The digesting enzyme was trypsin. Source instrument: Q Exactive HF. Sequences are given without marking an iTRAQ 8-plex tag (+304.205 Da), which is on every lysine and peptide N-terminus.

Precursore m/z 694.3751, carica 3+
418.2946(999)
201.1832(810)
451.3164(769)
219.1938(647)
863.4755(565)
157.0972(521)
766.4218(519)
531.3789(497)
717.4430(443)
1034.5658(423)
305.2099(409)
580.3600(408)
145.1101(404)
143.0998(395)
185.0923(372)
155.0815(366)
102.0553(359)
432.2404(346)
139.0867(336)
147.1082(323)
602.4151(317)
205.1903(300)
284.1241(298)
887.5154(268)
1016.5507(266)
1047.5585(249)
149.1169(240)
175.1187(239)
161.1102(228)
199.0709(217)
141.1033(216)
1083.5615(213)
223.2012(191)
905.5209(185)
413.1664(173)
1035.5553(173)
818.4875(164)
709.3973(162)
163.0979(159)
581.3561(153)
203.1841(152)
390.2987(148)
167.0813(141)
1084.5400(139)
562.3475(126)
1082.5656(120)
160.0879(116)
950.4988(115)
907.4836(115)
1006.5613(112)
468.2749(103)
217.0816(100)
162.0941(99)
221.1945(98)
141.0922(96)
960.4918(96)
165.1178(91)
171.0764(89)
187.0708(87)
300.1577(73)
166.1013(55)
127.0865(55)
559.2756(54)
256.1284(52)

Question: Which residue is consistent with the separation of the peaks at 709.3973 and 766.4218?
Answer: The spacing of 57.0245 matches glycine (G), whose residue mass is 57.0215.

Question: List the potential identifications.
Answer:
#1 ILADTSEPSPGEEK, probability 99%

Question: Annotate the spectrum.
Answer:
| m/z | ion |
|---|---|
| 102.0553 | E immonium |
| 127.0865 | internal PG-CO |
| 155.0815 | internal PG |
| 157.0972 | internal PS-CO |
| 167.0813 | internal PS-H2O |
| 185.0923 | internal PS |
| 187.0708 | internal AD |
| 199.0709 | internal DT-H2O |
| 217.0816 | internal DT |
| 284.1241 | internal PGE |
| 305.2099 | tag ion |
| 390.2987 | a1 |
| 413.1664 | internal PGEE |
| 418.2946 | b1 |
| 432.2404 | y5^2+ |
| 451.3164 | y1 |
| 531.3789 | b2 |
| 562.3475 | y2-H2O |
| 580.3600 | y2 |
| 602.4151 | b3 |
| 709.3973 | y3 |
| 717.4430 | b4 |
| 766.4218 | y4 |
| 818.4875 | b5 |
| 863.4755 | y5 |
| 887.5154 | b6-H2O |
| 905.5209 | b6 |
| 950.4988 | y6 |
| 1006.5613 | a7 |
| 1016.5507 | b7-H2O |
| 1034.5658 | b7 |
| 1047.5585 | y7 |

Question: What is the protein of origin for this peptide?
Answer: carnitine O-palmitoyltransferase (A0A3Q1GC83), residues 367 to 380; number of other genes with the same peptide: 1.

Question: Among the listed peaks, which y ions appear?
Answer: y1, y2, y3, y4, y5, y6 and y7.